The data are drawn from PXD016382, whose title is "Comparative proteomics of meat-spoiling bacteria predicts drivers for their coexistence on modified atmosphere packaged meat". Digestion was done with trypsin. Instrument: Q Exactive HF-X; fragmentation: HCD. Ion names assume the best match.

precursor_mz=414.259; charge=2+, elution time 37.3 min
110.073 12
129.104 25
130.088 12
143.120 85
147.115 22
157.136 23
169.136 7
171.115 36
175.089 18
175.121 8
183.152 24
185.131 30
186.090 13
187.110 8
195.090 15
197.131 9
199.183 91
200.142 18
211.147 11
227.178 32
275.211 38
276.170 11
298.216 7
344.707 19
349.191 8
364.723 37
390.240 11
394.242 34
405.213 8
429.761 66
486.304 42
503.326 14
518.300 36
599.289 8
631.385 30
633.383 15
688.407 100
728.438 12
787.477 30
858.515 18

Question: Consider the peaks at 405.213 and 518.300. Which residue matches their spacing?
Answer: The distance between the peaks is 113.087, which fits the residue mass of leucine or isoleucine (L/I), 113.084.

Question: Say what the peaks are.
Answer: y1 175.121; y2 276.170; y3 405.213; y4 518.300; y5 631.385; y6 728.438; y6 2+ 364.723; b2 197.131; a2 169.136

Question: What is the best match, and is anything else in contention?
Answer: VPIIETR
Conf.: 0.99

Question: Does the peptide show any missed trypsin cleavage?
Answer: Zero.

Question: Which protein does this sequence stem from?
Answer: Transcription-repair-coupling factor (mfd, A0AB35G2F6, Leuconostoc gelidum), residues 426 to 432 (shared; other genes: 1).

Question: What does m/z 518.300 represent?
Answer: You are looking at y4 at m/z 518.300, which corresponds to the last 4 residues (IETR), charge 1+.